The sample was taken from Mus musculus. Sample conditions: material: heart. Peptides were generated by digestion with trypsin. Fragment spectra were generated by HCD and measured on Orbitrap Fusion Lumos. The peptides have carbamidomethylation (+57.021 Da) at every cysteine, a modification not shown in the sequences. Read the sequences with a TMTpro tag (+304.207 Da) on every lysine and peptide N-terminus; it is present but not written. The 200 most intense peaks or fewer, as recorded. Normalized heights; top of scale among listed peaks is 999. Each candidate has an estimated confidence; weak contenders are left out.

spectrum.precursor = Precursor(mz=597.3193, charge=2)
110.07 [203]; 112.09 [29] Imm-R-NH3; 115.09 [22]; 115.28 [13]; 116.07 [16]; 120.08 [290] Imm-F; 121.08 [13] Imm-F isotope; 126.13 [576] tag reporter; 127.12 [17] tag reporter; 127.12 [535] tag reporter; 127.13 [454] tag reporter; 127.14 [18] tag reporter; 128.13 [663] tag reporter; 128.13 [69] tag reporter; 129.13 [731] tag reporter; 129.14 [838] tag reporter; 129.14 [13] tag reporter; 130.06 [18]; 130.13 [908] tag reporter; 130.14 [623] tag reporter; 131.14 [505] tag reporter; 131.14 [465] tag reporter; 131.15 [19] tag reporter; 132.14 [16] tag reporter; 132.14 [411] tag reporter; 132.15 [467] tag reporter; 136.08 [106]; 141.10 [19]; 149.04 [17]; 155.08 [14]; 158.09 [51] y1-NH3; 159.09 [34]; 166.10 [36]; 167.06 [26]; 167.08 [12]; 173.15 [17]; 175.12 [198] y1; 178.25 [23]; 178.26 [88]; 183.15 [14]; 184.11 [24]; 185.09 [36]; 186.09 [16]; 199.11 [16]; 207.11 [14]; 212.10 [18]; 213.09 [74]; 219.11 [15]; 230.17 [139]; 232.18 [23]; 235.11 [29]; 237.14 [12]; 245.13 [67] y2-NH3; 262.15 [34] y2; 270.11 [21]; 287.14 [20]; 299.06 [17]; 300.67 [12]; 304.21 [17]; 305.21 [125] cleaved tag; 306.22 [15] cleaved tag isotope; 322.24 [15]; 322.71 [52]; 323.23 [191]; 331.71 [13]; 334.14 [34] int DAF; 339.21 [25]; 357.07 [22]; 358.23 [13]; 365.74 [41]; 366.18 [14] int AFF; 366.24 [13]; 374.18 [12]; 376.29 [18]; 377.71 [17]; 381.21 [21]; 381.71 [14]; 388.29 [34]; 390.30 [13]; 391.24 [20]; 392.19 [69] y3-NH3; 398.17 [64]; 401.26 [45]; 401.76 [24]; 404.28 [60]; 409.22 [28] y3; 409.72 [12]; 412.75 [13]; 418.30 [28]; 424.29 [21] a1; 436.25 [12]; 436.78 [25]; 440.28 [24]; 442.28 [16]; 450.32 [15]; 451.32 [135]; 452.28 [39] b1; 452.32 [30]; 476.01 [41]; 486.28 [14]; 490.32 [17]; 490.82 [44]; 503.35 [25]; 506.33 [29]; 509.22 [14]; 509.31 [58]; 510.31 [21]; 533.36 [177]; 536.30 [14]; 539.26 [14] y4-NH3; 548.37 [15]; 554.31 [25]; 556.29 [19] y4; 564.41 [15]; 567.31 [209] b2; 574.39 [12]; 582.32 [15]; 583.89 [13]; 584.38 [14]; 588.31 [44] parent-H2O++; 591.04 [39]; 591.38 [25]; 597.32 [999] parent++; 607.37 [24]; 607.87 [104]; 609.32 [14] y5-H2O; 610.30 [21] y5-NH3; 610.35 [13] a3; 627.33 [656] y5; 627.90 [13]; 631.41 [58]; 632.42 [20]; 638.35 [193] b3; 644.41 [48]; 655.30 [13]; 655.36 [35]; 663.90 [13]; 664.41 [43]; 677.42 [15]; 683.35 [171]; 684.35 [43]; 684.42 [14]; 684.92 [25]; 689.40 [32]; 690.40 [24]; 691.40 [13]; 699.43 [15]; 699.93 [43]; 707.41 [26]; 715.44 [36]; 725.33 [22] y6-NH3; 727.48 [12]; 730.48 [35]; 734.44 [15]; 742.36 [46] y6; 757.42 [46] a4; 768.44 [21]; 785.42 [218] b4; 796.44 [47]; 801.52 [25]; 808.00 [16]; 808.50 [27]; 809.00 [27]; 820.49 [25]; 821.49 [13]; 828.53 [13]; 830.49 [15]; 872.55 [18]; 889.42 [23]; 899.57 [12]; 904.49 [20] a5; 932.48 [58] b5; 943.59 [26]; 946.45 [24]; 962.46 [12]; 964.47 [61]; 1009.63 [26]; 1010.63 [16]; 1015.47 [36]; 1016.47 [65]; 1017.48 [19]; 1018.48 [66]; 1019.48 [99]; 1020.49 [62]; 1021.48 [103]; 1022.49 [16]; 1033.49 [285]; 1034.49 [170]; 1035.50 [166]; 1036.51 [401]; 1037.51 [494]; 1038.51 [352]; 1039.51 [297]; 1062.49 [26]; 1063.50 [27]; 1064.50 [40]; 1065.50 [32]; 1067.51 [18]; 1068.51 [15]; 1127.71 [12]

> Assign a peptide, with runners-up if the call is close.
FDAFFSR (firm, 99%)

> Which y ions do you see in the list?
y1, y2, y3, y4, y5 and y6.

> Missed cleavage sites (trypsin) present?
No.